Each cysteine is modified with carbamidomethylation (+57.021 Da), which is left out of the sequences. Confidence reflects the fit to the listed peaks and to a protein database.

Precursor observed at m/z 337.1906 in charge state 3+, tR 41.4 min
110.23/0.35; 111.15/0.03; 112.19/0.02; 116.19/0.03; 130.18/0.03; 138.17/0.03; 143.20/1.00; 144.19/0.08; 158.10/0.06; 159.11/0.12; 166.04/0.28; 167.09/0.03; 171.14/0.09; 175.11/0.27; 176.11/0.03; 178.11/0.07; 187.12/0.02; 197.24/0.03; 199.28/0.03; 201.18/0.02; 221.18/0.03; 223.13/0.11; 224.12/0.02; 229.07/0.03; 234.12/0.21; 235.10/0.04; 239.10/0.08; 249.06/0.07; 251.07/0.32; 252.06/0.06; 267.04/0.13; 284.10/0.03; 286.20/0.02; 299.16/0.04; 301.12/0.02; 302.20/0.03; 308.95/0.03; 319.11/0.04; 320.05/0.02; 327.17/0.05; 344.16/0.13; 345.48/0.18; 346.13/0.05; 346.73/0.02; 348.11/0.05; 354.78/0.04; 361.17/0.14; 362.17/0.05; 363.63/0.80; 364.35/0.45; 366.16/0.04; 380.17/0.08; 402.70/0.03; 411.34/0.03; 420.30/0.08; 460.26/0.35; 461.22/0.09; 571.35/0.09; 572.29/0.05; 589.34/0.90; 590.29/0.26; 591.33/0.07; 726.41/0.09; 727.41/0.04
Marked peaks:
175.11  y1
361.17  y2
460.26  y3
589.34  y4
726.41  y5
363.63  y5^2
420.30  y6^2
171.14  b2
158.10  y1-17
344.16  y2-17
571.35  y4-18
143.20  a2
110.23  immonium H
159.11  immonium W
362.17  y2 isotope
461.22  y3 isotope
590.29  y4 isotope
727.41  y5 isotope
Likeliest peptide: GLIHEVWR
Confidence: 99%
Other candidates: none in contention
Mods: none; Chemical formula: C47H72N14O11; Explained intensity: 61%; Backbone bonds with an ion: 6 of 7

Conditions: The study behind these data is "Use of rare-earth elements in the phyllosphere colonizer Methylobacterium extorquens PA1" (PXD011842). Material from Methylorubrum extorquens PA1 was analysed. Sample details: strain: PA1; material: bacterial cells. The protease used was trypsin. The mass spectrometer used was Orbitrap Fusion, with HCD as the fragmentation method. The fragment scans are low resolution (about ±0.5 m/z).